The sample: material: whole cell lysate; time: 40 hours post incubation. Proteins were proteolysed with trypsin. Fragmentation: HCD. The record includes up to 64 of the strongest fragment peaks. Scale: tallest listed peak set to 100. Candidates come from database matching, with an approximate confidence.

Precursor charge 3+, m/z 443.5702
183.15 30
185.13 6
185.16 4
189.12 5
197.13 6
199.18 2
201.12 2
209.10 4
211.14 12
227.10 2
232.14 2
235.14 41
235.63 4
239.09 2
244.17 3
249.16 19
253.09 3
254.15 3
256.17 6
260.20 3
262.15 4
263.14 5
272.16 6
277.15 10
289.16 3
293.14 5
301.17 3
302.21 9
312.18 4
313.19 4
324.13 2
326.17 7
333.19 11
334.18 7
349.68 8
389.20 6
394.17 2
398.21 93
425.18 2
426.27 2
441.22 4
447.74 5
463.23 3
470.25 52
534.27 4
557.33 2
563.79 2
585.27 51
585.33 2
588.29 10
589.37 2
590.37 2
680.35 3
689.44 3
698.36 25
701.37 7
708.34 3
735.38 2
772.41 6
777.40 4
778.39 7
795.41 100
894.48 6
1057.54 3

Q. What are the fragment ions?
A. internal PI-CO (183.15) | internal VP (197.13) | internal HA (209.10) | internal PI (211.14) | internal YV-CO (235.14) | y(4)++ (235.63) | a(3) (244.17) | internal IY-CO (249.16) | internal DH (253.09) | b(3)-H2O (254.15) | y(2) (262.15) | internal YV (263.14) | b(3) (272.16) | internal IY (277.15) | y(5)++ (293.14) | internal DHA (324.13) | internal PID (326.17) | y(3) (333.19) | internal GIY (334.18) | y(6)++ (349.68) | y(7)-H2O++ (389.20) | y(7)++ (398.21) | y(8)++ (447.74) | internal PIDH (463.23) | y(4) (470.25) | internal PIDHA (534.27) | y(5) (585.27) | y(6)-H2O (680.35) | y(6) (698.36) | y(7)-H2O (777.40) | y(7)-NH3 (778.39) | y(7) (795.41) | y(8) (894.48) | y(9) (1057.54)

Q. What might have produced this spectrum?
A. TGIYVPIDHASR
Chance of being right: 99%

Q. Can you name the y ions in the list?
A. y2, y3, y4, y5, y6, y7, y8 and y9.

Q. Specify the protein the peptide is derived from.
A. Penicillin-binding protein 2 (mrdA, Q8KEW6), residues 476 to 487.

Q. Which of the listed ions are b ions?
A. b3.

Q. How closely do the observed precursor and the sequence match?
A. Using the theoretical m/z of 443.5701, one obtains an error of +0.2 ppm.